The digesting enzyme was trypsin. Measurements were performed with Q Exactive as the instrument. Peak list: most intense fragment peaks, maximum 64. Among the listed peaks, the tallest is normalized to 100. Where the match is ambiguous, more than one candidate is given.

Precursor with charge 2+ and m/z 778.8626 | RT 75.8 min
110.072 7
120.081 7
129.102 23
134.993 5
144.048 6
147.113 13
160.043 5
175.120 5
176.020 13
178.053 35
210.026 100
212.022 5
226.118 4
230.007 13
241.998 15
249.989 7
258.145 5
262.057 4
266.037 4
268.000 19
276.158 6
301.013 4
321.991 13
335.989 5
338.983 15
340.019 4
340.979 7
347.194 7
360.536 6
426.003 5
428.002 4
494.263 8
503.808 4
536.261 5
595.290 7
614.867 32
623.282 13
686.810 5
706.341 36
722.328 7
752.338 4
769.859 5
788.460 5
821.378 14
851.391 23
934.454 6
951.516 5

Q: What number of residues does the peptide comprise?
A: 14 residues.

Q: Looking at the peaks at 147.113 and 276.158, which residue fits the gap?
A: Gap of 129.045 observed, consistent with residue mass 129.043 for glutamate (E).

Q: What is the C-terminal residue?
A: Lysine (K).

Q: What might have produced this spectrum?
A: LADDAHLDPDFAEK
Estimated probability: 99%
Alternatives: -

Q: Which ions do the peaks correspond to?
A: {"y1": 147.11, "y2": 276.16, "y3": 347.19, "y4": 494.26, "y6": 706.34, "y7": 821.38, "y8": 934.45, "y9++": 536.26, "y12++": 686.81, "y13++": 722.33, "b6": 623.28, "b8": 851.39, "y1-H2O": 129.10, "y2-H2O": 258.15, "a6": 595.29, "p-H2O++": 769.86, "immonium H": 110.07, "immonium F": 120.08}

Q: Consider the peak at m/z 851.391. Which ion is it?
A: The ion at m/z 851.391 is b8, corresponding to the first 8 residues (LADDAHLD), charge 1+.

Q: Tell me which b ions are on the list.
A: b6 and b8.